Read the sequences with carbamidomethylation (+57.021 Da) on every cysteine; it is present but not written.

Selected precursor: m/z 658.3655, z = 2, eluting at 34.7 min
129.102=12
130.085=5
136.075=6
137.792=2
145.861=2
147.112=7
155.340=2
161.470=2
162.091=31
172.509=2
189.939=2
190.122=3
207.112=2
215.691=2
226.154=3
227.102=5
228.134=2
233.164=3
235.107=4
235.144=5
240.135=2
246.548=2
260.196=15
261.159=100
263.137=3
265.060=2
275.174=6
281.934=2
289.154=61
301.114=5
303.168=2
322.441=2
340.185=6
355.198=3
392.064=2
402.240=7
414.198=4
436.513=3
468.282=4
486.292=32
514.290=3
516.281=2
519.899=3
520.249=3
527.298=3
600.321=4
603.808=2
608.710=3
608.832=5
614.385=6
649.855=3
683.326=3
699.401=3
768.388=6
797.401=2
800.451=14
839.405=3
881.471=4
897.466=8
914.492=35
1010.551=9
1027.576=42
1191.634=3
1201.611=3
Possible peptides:
* (+26.02)-VYLNGEKPEIK: doubtful
Observed mass: 1314.716 Da
Fragment annotation: 129.102 (y1-H2O), 130.085 (y1-NH3), 136.075 (Y immonium), 147.112 (y1), 226.154 (int KP), 227.102 (int PE), 228.134 (int LN), 260.196 (y2), 261.159 (a2), 289.154 (b2), 301.114 (int NGE), 340.185 (int PEI), 355.198 (int EKP), 402.240 (b3), 414.198 (int LNGE), 468.282 (y4-H2O), 486.292 (y4), 514.290 (y9++), 516.281 (b4), 614.385 (y5), 649.855 (precursor-NH3++), 800.451 (y7), 897.466 (y8-NH3), 914.492 (y8), 1010.551 (y9-NH3), 1027.576 (y9)

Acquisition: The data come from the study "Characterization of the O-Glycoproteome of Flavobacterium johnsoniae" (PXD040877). Species of origin: Flavobacterium johnsoniae UW101. Experimental condition: strain: UW101; extract: SDS-PAGE gel bands, trypsin digest. The peptides result from digestion with trypsin. Which instrument? Orbitrap Fusion Lumos.